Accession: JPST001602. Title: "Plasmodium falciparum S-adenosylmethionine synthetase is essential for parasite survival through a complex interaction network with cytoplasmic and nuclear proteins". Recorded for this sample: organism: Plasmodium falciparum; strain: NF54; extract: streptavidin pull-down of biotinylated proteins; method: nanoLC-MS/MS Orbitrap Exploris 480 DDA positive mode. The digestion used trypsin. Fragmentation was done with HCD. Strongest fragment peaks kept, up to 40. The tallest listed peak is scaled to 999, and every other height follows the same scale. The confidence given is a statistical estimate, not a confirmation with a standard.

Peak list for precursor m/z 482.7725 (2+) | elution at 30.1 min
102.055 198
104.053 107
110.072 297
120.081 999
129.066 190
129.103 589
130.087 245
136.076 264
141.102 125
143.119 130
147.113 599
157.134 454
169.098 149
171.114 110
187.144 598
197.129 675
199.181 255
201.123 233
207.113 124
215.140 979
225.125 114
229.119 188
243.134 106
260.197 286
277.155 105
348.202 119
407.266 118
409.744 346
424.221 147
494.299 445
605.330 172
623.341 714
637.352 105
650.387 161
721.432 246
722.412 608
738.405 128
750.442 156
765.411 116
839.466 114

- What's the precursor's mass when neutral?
  963.530 Da. Working: subtract the proton mass 1.00728 from the m/z, then multiply by 2.

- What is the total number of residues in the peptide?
  A total of 8 residues.

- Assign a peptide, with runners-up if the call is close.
  EIVESFLK
ID confidence: 99%
Competing matches: nothing close

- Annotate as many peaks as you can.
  {"102.055": "a1", "120.081": "Imm-F", "129.103": "y1-18", "130.087": "y1-17", "147.113": "y1", "201.123": "internal VE-28", "215.140": "a2", "225.125": "b2-18", "229.119": "internal VE", "243.134": "b2", "260.197": "y2", "407.266": "y3", "494.299": "y4", "605.330": "y5-18", "623.341": "y5", "722.412": "y6"}

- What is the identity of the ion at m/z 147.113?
  Identity of m/z 147.113: y1 - the last residue (K), charge 1+.

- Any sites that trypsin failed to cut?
  No site was missed.